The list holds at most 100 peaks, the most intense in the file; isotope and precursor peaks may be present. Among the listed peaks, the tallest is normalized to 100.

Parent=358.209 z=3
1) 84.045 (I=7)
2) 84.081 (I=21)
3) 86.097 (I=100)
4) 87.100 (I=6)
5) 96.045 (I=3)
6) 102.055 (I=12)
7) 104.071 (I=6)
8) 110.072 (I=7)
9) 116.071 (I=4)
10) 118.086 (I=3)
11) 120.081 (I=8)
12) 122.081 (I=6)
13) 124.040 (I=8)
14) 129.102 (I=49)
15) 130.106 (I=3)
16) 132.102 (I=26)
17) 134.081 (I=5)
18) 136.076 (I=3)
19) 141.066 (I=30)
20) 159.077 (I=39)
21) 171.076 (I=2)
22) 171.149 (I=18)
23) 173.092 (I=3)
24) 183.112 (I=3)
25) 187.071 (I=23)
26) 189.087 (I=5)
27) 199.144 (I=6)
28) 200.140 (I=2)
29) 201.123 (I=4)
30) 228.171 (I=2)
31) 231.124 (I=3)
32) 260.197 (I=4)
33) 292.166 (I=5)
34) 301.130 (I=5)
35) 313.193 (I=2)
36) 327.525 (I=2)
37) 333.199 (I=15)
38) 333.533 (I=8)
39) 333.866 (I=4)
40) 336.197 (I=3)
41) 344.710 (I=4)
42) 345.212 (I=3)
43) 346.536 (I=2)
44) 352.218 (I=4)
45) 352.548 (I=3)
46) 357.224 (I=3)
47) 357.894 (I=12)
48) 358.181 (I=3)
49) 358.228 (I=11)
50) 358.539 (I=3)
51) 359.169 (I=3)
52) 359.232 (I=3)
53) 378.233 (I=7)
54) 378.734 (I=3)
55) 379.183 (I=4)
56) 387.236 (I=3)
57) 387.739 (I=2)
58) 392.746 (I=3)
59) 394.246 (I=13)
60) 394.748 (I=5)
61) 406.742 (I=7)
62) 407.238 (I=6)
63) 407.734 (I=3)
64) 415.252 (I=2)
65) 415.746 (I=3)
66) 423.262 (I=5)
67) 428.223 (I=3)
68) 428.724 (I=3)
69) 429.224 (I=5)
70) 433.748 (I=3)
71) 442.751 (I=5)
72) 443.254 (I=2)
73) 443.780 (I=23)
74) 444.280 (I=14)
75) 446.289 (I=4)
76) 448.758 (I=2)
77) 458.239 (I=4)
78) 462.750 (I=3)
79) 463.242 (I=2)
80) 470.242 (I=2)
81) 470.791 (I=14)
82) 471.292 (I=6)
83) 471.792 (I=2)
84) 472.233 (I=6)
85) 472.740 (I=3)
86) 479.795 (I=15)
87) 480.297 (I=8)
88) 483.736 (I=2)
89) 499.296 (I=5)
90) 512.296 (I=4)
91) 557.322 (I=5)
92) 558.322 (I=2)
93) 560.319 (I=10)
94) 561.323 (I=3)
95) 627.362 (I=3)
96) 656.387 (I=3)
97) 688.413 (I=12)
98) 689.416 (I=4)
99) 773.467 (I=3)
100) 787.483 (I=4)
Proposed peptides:
1) GEVVKHYKI 99%
Elemental formula: C50H81N13O13 | Calculated mass: 1071.6077 Da | Intensity explained: 52% | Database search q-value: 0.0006 | Protein: Tyrosine-protein kinase Lck (LCK, P06239) | Protein's organism: Homo sapiens | Observed mass: 1071.605 Da
Assignments:
ion	m/z
immonium L/I	86.097
a2+	159.077
y1+	132.102
y7++	443.780
b2+	187.071
immonium K-NH3	84.081
internal VV-CO	171.149
y7++ 13C	444.280
y6++	394.246
immonium E	102.055
y5+	688.413
y4+	560.319
immonium E-H2O	84.045
immonium H	110.072
immonium L/I 13C	87.100
internal VV	199.144
y8-H2O++	499.296
y6++ 13C	394.748
internal YK	292.166
internal KHY	429.224
internal KHYK	557.322
internal HY	301.130
y3+	423.262
y5++	344.710
y2+	260.197
y6+	787.483
y5+ 13C	689.416
y4+ 13C	561.323
b8-NH3++	462.750
y5++ 13C	345.212
y5-NH3++	336.197
immonium Y	136.076
internal KHYK 13C	558.322
internal VK	228.171

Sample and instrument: Organism of origin: Homo sapiens. Conditions of this sample: strain: HMy2.C1R transfected with HLA-B*40:02; material: B lymphoblastoid cells; extract: HLA class I-bound peptides (W6/32 immunoaffinity, acid elution). Protease treatment was omitted before the peptides were measured. Spectra from Q Exactive, fragmentation method HCD.